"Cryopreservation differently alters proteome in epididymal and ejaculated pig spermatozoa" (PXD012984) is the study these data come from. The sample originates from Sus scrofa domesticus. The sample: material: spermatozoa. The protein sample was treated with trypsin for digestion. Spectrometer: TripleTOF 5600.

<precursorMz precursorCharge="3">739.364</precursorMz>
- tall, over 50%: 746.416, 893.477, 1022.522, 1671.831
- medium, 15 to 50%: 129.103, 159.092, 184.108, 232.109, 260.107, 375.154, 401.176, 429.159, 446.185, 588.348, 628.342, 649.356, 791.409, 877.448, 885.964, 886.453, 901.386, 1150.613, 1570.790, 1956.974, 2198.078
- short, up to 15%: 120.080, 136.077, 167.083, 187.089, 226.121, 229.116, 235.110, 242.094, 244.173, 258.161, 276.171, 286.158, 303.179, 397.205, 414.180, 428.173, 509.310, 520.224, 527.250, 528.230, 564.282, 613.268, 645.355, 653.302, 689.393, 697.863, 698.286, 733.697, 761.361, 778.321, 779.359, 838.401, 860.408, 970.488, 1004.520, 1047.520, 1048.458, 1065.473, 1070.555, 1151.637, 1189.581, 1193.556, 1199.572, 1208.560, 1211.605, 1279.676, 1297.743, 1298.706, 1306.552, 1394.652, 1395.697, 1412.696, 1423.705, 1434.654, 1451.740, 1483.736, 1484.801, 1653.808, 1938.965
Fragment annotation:
* 120.080 = imm F
* 159.092 = imm W
* 232.109 = a2
* 242.094 = b2-H2O
* 260.107 = b2
* 276.171 = int FK
* 303.179 = y2
* 428.173 = b3-H2O
* 429.159 = b3-NH3
* 446.185 = b3
* 527.250 = b4-H2O
* 528.230 = b4-NH3
* 588.348 = y5
* 649.356 = y11 2+
* 653.302 = b11-H2O 2+
* 689.393 = y6
* 697.863 = y12-H2O 2+
* 733.697 = parent-NH3 3+
* 746.416 = y7
* 877.448 = y16-NH3 2+
* 885.964 = y16 2+
* 893.477 = y8
* 901.386 = b8-H2O
* 970.488 = y17-NH3 2+
* 1004.520 = y9-H2O
* 1022.522 = y9
* 1048.458 = b9-H2O
* 1150.613 = y10
* 1279.676 = y11-H2O
* 1306.552 = b11-NH3
* 1395.697 = y12-NH3
* 1412.696 = y12
* 1483.736 = y13
* 1570.790 = y14
* 1653.808 = y15-H2O
* 1671.831 = y15
* 1938.965 = y17-H2O
* 1956.974 = y17
Sequence: QMWVTSADFKEFGTSVVQR (near certain)
Modifications: none
Chemical formula: C99H150N26O30S
Calculated mass: 2215.0732 Da
Matched intensity: 65%
Cleavages seen: 14 of 18
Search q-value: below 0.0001
Protein's organism: Sus scrofa
Measured neutral mass: 2215.070 Da
Order not shown by the fragments: Q1-M2, S15-V17, Q18-R19